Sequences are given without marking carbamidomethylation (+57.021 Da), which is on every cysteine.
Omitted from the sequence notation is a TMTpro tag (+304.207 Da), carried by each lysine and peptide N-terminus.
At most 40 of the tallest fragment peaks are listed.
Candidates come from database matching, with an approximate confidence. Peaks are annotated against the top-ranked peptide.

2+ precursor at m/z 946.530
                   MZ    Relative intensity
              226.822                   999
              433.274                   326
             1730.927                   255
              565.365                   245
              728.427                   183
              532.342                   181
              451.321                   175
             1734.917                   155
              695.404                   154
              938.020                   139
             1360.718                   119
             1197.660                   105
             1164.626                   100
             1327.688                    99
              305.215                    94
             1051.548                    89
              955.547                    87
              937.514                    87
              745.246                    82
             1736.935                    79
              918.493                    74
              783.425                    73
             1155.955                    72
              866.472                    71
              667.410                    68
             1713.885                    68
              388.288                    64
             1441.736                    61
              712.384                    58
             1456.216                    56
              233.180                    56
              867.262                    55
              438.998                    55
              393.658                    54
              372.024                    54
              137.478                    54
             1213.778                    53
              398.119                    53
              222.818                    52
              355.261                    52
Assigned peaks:
451.32,y1
565.37,y2
728.43,y3
955.55,y5
1197.66,y8
1360.72,y9
433.27,b1
532.34,b2
695.40,b3
866.47,b5
937.51,b6
1051.55,b7
1164.63,b8
1327.69,b9
1441.74,b10
667.41,a3
938.02,precursor-NH3++
305.22,intact tag
Ranked matches:
- QVYGNANLYNK [0.99]
Modifications: only the fixed ones
Chemical formula: C73[13C]14H136N18[15N]4O24
Share of listed intensity explained: 48%
Backbone bonds with an ion: 9 of 10
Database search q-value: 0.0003
Measured neutral mass: 1891.045 Da
Residues whose order the peaks leave open: G4-N5

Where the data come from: Protease for the digest: trypsin. Source instrument: Orbitrap Fusion Lumos.